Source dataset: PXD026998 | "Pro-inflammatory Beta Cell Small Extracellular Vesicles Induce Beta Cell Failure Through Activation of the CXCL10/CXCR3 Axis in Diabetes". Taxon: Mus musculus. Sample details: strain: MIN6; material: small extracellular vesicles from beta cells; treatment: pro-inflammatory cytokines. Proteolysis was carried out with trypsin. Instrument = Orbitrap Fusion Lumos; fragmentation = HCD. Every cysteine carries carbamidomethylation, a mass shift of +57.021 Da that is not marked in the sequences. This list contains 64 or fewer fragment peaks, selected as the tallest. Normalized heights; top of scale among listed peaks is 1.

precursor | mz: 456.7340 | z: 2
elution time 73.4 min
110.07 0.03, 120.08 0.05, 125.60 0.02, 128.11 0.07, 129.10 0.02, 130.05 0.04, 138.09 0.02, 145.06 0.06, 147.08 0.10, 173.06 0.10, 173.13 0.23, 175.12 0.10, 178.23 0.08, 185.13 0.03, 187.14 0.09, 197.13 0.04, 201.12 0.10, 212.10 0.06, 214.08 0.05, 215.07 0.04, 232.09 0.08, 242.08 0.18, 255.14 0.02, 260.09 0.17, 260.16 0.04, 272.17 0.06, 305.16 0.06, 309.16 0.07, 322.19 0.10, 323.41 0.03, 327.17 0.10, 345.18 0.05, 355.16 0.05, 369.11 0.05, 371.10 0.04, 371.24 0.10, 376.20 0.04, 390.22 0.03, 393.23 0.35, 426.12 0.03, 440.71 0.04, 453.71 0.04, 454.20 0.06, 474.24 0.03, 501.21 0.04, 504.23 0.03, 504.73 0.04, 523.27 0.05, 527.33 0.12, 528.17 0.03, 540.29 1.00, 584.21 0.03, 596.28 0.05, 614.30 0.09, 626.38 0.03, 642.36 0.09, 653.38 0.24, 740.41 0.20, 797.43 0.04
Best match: DGSLHLDR (prob. 95%)
PTMs: none
Elemental formula: C37H61N13O14
Calculated monoisotopic mass: 911.4461 Da
Share of listed intensity explained: 51%
Bonds covered: 5 of 7
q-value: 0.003
From protein: Hemicentin-2 (Hmcn2, A2AJ76)
Location: 934-941
Measured neutral mass: 911.453 Da
Termini: one end was not made by the enzyme
Stretches of unproven order: H5-D7
Peak annotations:
110.07 0.03 imm(H), 120.08 0.05 n/a, 125.60 0.02 n/a, 128.11 0.07 n/a, 129.10 0.02 n/a, 130.05 0.04 n/a, 138.09 0.02 n/a, 145.06 0.06 a2, 147.08 0.10 n/a, 173.06 0.10 b2, 173.13 0.23 int. SL-CO, 175.12 0.10 y1, 178.23 0.08 n/a, 185.13 0.03 n/a, 187.14 0.09 n/a, 197.13 0.04 n/a, 201.12 0.10 int. SL, 212.10 0.06 n/a, 214.08 0.05 n/a, 215.07 0.04 n/a, 232.09 0.08 a3, 242.08 0.18 b3-H2O, 255.14 0.02 n/a, 260.09 0.17 b3, 260.16 0.04 n/a, 272.17 0.06 n/a, 305.16 0.06 n/a, 309.16 0.07 n/a, 322.19 0.10 n/a, 323.41 0.03 n/a, 327.17 0.10 n/a, 345.18 0.05 n/a, 355.16 0.05 b4-H2O, 369.11 0.05 n/a, 371.10 0.04 n/a, 371.24 0.10 n/a, 376.20 0.04 n/a, 390.22 0.03 y7-H2O²⁺, 393.23 0.35 n/a, 426.12 0.03 n/a, 440.71 0.04 n/a, 453.71 0.04 n/a, 454.20 0.06 n/a, 474.24 0.03 n/a, 501.21 0.04 n/a, 504.23 0.03 n/a, 504.73 0.04 n/a, 523.27 0.05 y4-NH3, 527.33 0.12 n/a, 528.17 0.03 n/a, 540.29 1.00 y4, 584.21 0.03 n/a, 596.28 0.05 n/a, 614.30 0.09 n/a, 626.38 0.03 n/a, 642.36 0.09 n/a, 653.38 0.24 y5, 740.41 0.20 y6, 797.43 0.04 y7